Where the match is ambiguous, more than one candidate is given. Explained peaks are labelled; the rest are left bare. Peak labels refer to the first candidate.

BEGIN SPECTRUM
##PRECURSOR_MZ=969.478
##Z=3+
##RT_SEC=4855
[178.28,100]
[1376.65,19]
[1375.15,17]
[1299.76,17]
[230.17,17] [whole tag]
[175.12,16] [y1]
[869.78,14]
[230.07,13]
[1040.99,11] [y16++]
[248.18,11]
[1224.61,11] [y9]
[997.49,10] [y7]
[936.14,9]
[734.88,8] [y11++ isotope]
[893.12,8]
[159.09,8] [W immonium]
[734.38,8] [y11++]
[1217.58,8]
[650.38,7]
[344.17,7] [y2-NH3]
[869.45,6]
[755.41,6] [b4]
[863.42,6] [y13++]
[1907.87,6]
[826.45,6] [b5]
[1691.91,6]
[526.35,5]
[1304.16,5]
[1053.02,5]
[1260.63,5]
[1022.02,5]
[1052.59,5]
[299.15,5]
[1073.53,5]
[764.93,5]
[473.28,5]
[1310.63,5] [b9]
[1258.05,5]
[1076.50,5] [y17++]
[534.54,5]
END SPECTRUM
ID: [TMT6plex]-EAPK[Succinyl]APEEEESRVQYTVC[Carbamidomethyl]IWR
Reliability: low

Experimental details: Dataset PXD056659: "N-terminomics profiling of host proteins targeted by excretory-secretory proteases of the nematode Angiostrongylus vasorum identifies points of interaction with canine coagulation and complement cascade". Species in the dataset: Canis lupus familiaris and Angiostrongylus vasorum. Sample details: material: serum; health: healthy; tmt channels: Angiostrongylus vasorum ESP-treated and PBS control, 5 dogs each; extract: post-polymer N-terminal peptides (TAILS). Proteolytic enzyme: trypsin. Note that the data were acquired on Orbitrap Fusion Lumos with HCD fragmentation.